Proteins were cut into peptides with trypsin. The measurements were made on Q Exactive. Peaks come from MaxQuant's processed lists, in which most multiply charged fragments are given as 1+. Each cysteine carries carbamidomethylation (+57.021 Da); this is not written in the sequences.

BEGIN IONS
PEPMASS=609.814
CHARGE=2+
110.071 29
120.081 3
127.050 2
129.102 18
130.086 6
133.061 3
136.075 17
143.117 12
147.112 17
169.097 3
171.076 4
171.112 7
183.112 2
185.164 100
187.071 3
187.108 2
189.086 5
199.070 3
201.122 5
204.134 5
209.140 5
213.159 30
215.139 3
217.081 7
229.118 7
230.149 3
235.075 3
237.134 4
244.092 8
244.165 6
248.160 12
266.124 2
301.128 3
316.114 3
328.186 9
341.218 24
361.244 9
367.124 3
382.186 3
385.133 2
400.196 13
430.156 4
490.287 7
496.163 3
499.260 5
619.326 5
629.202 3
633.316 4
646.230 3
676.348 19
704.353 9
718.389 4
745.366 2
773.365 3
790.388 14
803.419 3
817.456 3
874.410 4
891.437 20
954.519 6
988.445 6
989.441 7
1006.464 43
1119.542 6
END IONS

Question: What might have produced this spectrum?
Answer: VLDTNGEEITK, probability 99%

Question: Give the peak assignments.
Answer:
mz,ion
129.102,y1-H2O
130.086,y1-NH3
147.112,y1
185.164,a2
187.071,int GE
189.086,int DT-CO
199.070,int DT-H2O
201.122,int LD-CO
213.159,b2
215.139,int IT
217.081,int DT
229.118,int LD
230.149,y2-H2O
248.160,y2
316.114,int GEE
328.186,b3
361.244,y3
430.156,int NGEE
490.287,y4
619.326,y5
676.348,y6
773.365,y7-NH3
790.388,y7
874.410,y8-NH3
891.437,y8
988.445,y9-H2O
989.441,y9-NH3
1006.464,y9
1119.542,y10

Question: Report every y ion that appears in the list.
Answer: y1, y2, y3, y4, y5, y6, y7, y8, y9 and y10.

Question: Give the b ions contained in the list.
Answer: b2 and b3.

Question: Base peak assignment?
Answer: That peak, m/z 185.164, is a2: the first 2 residues (VL), charge 1+, minus CO.